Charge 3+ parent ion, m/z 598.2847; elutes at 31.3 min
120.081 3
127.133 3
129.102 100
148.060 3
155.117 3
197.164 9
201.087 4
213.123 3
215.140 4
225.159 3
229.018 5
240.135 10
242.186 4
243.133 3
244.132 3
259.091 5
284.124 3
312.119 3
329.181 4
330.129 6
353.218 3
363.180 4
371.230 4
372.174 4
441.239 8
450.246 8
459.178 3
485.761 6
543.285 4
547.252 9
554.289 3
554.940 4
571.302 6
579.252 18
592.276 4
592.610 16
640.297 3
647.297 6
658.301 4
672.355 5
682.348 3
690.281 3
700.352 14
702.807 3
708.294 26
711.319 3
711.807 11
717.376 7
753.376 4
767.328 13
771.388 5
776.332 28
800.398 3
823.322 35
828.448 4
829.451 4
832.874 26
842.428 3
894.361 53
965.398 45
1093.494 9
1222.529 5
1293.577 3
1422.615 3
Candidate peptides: {"KLEEAEKAADESERGM": "very high"}
Mods: none
Molecular formula: C72H121N21O30S
Monoisotopic mass: 1791.8309 Da
Matched intensity: 70%
Measured neutral mass: 1791.832 Da
Residues the ladder does not order: S12-E13, R14-M16
Peaks accounted for:
ion	m/z
internal EA	201.087
internal LE-CO	215.140
b2-NH3	225.159
b2	242.186
internal LE	243.133
internal EE	259.091
internal EEA-H2O	312.119
internal AEK	329.181
internal EEA	330.129
b3-H2O	353.218
y3	363.180
b3	371.230
internal LEE	372.174
b8-H2O++	441.239
b8++	450.246
b9++	485.761
b10++	543.285
y10++	547.252
b5-NH3	554.289
b5	571.302
y5	579.252
parent-H2O+++	592.276
parent-NH3+++	592.610
y12++	647.297
a6	672.355
b6-H2O	682.348
y6-H2O	690.281
b6	700.352
y13-H2O++	702.807
y6	708.294
y13++	711.807
y14-H2O++	767.328
y14++	776.332
y7	823.322
b7	828.448
b7 13C	829.451
y15++	832.874
y8	894.361
y9	965.398
y10	1093.494
y11	1222.529
y12	1293.577
y13	1422.615

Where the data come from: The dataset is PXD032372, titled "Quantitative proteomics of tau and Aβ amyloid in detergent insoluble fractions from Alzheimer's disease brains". In terms of species, the sample is from Homo sapiens. Sample details: material: frontal cortex; clinical group: Alzheimer's disease. Digestion: Lys-N. Mass spectrometer Orbitrap Eclipse, fragmentation HCD.